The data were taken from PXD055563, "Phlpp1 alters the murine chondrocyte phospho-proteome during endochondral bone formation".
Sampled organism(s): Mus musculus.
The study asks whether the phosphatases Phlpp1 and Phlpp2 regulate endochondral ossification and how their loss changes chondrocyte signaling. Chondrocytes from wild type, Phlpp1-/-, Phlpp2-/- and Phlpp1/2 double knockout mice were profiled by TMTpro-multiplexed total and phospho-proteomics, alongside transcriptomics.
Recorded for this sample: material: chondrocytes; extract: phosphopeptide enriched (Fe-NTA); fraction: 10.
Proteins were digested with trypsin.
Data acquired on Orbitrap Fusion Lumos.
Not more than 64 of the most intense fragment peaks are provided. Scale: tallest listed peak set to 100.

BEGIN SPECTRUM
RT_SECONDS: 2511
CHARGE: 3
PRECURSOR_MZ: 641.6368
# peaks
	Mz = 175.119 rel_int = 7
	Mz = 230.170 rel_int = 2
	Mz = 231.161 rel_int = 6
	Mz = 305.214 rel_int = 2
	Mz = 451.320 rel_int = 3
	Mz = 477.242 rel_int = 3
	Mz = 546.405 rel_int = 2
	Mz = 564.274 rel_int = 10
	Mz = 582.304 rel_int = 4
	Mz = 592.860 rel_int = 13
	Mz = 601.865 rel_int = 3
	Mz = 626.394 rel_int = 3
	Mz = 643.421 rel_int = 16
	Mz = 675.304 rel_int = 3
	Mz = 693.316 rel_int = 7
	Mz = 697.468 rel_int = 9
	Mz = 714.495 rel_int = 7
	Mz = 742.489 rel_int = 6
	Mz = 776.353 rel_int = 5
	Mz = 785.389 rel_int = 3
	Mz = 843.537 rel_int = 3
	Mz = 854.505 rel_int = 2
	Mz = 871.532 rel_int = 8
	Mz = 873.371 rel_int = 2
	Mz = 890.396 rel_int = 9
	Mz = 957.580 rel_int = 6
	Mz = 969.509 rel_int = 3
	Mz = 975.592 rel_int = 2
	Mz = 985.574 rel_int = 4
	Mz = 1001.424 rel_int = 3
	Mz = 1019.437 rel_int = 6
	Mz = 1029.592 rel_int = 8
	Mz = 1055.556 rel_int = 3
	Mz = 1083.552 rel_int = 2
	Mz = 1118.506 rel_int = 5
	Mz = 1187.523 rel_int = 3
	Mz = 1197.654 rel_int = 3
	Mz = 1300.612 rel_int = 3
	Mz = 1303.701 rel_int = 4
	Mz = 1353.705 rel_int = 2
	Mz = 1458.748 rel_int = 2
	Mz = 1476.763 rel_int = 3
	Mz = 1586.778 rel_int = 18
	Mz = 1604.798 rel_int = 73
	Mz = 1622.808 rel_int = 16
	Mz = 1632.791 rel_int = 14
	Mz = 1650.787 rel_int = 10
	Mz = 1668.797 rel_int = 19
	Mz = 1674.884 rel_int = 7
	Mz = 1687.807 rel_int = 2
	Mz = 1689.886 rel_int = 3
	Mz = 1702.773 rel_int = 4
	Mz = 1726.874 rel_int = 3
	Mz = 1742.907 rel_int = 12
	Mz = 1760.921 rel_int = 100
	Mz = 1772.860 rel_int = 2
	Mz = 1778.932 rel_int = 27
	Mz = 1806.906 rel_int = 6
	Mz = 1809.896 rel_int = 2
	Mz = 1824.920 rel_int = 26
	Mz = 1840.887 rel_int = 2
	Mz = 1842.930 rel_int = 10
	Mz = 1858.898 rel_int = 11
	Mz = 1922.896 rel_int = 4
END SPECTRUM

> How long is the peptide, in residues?
The peptide has 13 residues.

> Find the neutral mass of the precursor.
1921.889 Da, calculated as (m/z − 1.00728) × 3.

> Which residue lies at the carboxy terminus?
Arginine, R.

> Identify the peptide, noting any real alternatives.
[TMTpro]-RLS[Phospho]VENM[Oxidation]ESSSQR
Est. probability: 0.99

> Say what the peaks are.
175.119 (y1+) | 231.161 (b1++) | 305.214 (whole tag) | 477.242 (y4+) | 546.405 (a2+) | 564.274 (y5+) | 643.421 (b3-H3PO4+) | 675.304 (y6-H2O+) | 693.316 (y6+) | 742.489 (b4-H3PO4+) | 776.353 (y7-CH4SO+) | 871.532 (b5-H3PO4+) | 890.396 (y8-CH4SO+) | 969.509 (b5+) | 985.574 (b6-H3PO4+) | 1019.437 (y9-CH4SO+) | 1055.556 (a6+) | 1083.552 (b6+) | 1118.506 (y10-CH4SO+) | 1922.896 (prec+)